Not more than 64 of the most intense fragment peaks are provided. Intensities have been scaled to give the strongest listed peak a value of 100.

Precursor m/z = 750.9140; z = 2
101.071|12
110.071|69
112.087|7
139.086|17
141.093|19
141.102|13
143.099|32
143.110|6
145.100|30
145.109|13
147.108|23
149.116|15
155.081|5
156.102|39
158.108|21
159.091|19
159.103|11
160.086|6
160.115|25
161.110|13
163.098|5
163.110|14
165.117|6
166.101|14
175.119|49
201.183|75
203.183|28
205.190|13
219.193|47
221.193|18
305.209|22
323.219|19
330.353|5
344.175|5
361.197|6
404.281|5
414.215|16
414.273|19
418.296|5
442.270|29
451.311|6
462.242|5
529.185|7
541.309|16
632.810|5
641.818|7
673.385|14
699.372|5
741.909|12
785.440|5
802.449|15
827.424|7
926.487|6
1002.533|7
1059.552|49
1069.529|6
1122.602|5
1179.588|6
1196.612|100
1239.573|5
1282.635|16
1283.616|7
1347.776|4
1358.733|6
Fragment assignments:
110.071 H immonium
175.119 y_1
1059.552 y_9
442.270 b_1
305.209 cleaved tag
414.273 a_1
159.091 W immonium
414.215 b_5^2+
802.449 y_6
101.071 Q immonium
741.909 prec-18^2+
827.424 b_5
112.087 R-17 immonium
1002.533 y_8
926.487 b_6
361.197 y_2
699.372 b_4
785.440 y_6-17
344.175 y_2-17
1122.602 b_8-18
462.242 y_3
Best hit: [+304.2054]-HGAEQVLTWR (0.99)
Molecular formula: C60[13C]7H105N20[15N]O18 | Calculated mass: 1499.8152 Da | Share of listed intensity explained: 33% | Bond coverage: 8 of 9 | Measured neutral mass: 1499.813 Da | Order taken from the database: A3-E4

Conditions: The sample was taken from Prorocentrum donghaiense. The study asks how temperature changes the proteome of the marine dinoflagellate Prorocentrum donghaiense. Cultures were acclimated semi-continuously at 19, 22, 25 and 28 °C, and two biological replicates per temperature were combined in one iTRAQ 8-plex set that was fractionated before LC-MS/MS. Conditions of this sample: material: cells; medium: K medium in filtered seawater (30 psu); itraq mix: 19, 22, 25 and 28 °C, two biological replicates each. The sample was digested using trypsin. Measured on Q Exactive (HCD).